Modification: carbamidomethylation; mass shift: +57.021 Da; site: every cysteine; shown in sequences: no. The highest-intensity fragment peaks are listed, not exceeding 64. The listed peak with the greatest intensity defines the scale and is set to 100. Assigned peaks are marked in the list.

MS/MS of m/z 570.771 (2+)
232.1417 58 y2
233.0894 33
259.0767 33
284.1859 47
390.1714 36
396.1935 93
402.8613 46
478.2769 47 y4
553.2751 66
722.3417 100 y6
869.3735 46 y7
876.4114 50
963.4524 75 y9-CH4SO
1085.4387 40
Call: ISAM[Oxidation]EDFVGR
Estimated confidence: high, 90%
Mods: oxidation on M4
Chemical formula: C48H77N13O17S
Bonds covered: 4 of 9
From protein: TIGR03960 family B12-binding radical SAM protein (L3556_04785, A0ABT6EWV9)
Position in protein: 492-501
Order not fixed by the main ion series: I1-A3, E5-D6, F7-V8, G9-R10

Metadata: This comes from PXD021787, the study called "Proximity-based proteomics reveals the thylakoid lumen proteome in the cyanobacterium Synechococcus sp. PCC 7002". Species listed for the study: Synechococcus sp. and Picosynechococcus sp. PCC 7002. Conditions of this sample: strain: PCC 7002; material: cells; medium: A+ medium, 37 °C, continuous light; treatment: biotin-phenol 2.5 mM 30 min then H2O2 10 mM 1 min (APEX2 labelling); extract: streptavidin enrichment of biotinylated proteins, on-bead trypsin digest. Enzyme: trypsin. Data acquired on Q Exactive HF-X. These are deconvoluted peaks, so an ion of higher charge, the precursor included, can appear at its 1+ m/z.